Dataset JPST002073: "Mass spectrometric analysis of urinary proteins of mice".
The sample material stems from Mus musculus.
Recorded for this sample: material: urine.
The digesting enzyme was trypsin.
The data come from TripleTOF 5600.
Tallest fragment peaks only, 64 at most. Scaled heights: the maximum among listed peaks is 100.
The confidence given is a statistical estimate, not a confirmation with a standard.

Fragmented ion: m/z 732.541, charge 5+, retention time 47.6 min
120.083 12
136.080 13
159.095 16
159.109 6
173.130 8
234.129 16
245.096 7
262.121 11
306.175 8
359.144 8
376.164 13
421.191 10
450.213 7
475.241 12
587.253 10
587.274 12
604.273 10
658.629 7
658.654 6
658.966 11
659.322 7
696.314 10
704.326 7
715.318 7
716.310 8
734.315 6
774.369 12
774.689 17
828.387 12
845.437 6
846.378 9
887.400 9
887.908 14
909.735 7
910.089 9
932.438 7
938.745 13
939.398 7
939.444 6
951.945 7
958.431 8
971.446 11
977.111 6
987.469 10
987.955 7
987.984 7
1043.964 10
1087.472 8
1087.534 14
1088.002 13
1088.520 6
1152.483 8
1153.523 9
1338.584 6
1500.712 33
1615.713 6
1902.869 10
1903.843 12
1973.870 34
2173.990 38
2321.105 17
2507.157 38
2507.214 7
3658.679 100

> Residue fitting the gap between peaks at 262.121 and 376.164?
The spacing comes out at 114.043. That corresponds to asparagine (N), residue mass 114.043.

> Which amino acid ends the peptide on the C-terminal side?
That is arginine (R).

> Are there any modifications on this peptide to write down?
None.

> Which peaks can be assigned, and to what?
120.083 [imm. F], 159.095 [imm. W], 245.096 [b2-NH3], 262.121 [b2], 376.164 [b3], 450.213 [y4], 587.253 [b5-NH3], 587.274 [y5], 604.273 [b5], 658.629 [y17³⁺], 658.966 [y17³⁺ isotope], 715.318 [b6-NH3], 716.310 [y6], 774.369 [y20³⁺], 828.387 [b7-NH3], 887.400 [y15²⁺], 887.908 [y15²⁺ isotope], 932.438 [b8], 951.945 [y16²⁺], 958.431 [y8], 971.446 [b9-H2O], 987.469 [y17²⁺], 1500.712 [y12], 1902.869 [y16], 1973.870 [y17], 2173.990 [y19], 2321.105 [y20], 2507.157 [y21], 3658.679 [prec]

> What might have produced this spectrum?
1) NFNVEQISGYWFSIAEASDEREKIEEHGSMR (firm)

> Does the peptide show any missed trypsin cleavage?
Missed cleavages: 2; C-terminal to R21 and K23.

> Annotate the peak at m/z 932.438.
Assignment for m/z 932.438: b8, i.e. the first 8 residues (NFNVEQIS), charge 1+.

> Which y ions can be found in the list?
y4, y5, y6, y8, y12, y15, y16, y17, y19, y20 and y21.